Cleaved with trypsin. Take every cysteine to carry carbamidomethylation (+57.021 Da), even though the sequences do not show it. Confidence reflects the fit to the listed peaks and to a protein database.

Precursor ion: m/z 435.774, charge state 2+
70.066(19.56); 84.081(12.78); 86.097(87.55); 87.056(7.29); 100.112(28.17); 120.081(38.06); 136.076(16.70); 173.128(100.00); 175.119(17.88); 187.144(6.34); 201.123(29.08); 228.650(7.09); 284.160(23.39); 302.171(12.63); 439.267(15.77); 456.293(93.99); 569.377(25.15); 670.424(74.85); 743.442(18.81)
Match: SLTLPALR
Reliability: 98%
Modified residues: none | Chemical formula: C39H71N11O11 | Calculated mass: 869.5335 Da | Intensity explained: 80% | Bond coverage: 4 of 7 | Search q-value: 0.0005 | Cleavage: one end was not made by the enzyme | Order not shown by the fragments: S1-L2, P5-L7
Annotation: [(70.07, "imm(P)"), (86.10, "imm(L/I)"), (173.13, "a(2)+"), (175.12, "y(1)+"), (201.12, "b(2)+"), (228.65, "y(4)++"), (284.16, "b(3)-H2O+"), (302.17, "b(3)+"), (439.27, "y(4)-NH3+"), (456.29, "y(4)+"), (569.38, "y(5)+"), (670.42, "y(6)+")]